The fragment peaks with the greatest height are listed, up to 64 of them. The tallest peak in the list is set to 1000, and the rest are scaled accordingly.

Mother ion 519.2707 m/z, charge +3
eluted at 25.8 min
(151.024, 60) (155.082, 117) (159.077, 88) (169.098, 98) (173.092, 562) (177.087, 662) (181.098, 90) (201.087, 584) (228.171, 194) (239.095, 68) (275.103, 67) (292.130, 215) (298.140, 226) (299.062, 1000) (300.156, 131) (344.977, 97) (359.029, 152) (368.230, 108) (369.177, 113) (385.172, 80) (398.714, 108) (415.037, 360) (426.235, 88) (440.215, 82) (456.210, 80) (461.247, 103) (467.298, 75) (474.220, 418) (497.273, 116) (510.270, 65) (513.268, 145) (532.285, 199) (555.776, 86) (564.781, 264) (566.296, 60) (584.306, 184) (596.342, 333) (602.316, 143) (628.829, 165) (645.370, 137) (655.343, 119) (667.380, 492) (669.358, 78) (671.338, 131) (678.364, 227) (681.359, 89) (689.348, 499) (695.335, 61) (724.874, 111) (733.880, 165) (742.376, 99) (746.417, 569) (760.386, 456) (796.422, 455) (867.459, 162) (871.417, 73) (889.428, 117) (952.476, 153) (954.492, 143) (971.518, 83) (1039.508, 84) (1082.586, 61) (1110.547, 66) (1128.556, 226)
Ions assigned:
y2+ +SA	177.09
y5+ +PAE	474.22
y6+ +K	602.32
y7+ +S	689.35
y8+ +A	760.39
y9+ +E	889.43
y12+ +PAA	1128.56
y12++	564.78
y13++ +K	628.83
y14++ +V	678.36
b2+ +AE	201.09
b3+ +V	300.16
b6+ +KPA	596.34
b7+ +A	667.38
b8+ +E	796.42
b8++	398.71
b9+ +A	867.46
b10+ +S	954.49
b11+ +K	1082.59
b15++	733.88
y2-H2O+	159.08
y5-H2O+	456.21
y6-H2O+	584.31
y7-H2O+	671.34
y8-H2O+	742.38
y9-H2O+	871.42
y12-H2O+	1110.55
y12-H2O++	555.78
y14-H2O++	669.36
b14-H2O++	681.36
b15-H2O++	724.87
a2+	173.09
parent-H2O+++	513.27
PA internal	169.10
VK internal	228.17
PAE internal	298.14
KPAA internal	368.23
PAAE internal	369.18
PAES internal	385.17
KPAE internal	426.24
PAAEA internal	440.22
Call: AEVKPAAEASKPAESA
Estimated confidence: 99%
PTMs: none
Monoisotopic mass: 1554.7890 Da
Bonds covered: 11 of 15
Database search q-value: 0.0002

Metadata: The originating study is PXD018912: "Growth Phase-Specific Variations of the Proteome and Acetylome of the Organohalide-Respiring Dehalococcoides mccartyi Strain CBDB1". Organism of origin: Dehalococcoides mccartyi CBDB1. Conditions of this sample: strain: CBDB1; material: cells; medium: carbonate-buffered synthetic medium with acetate, hydrogen and 1,2,3-trichlorobenzene. The digesting enzyme was trypsin.